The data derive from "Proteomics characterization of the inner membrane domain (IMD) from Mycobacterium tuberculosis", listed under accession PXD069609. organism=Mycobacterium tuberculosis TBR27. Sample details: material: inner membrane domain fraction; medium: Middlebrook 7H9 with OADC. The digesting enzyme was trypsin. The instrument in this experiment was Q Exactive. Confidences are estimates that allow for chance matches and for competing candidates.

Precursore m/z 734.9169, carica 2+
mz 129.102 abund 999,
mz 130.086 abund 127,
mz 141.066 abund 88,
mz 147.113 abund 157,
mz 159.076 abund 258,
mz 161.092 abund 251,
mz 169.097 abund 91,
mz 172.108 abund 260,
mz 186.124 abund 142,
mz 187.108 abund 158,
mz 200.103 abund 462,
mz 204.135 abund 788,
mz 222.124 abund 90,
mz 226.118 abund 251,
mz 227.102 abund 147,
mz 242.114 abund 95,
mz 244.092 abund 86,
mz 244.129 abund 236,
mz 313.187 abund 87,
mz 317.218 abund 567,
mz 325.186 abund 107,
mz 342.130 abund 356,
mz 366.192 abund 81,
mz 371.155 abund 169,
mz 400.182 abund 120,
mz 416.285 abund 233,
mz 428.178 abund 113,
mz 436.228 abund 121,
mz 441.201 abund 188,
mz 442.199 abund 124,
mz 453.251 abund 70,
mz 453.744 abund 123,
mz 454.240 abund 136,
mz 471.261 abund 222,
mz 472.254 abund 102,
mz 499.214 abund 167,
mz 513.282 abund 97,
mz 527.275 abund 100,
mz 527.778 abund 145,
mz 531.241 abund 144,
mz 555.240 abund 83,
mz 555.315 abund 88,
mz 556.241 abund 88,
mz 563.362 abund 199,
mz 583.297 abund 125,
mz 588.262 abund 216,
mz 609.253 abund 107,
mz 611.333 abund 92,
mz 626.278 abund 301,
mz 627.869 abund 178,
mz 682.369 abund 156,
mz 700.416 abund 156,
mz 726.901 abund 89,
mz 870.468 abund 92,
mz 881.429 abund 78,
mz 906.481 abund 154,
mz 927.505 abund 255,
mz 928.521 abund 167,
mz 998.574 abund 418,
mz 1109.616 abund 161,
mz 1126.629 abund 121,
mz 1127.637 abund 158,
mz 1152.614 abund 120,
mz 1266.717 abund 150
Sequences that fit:
1. VDKQANLHFVIGK - secure, 99%
PTMs: none
Molecular formula: C67H109N19O18
Monoisotopic mass: 1467.8198 Da
Bond coverage: 9 of 12
Protein's organism: Mycobacterium tuberculosis
Neutral mass: 1467.819 Da
Identified fragments: {"129.102": "y1-H2O", "130.086": "y1-NH3", "147.113": "y1", "186.124": "y2-H2O", "187.108": "a2", "204.135": "y2", "317.218": "y3", "325.186": "b3-H2O", "416.285": "y4", "436.228": "internal-ANLH", "453.251": "b4-H2O", "453.744": "b8^2", "454.240": "b8^2 M+1", "471.261": "b4", "527.275": "b9^2", "555.315": "y10-NH3^2", "563.362": "y5", "627.869": "y11^2", "700.416": "y6", "906.481": "b8", "998.574": "y9", "1109.616": "y10-NH3", "1126.629": "y10", "1127.637": "y10 M+1", "1152.614": "b10"}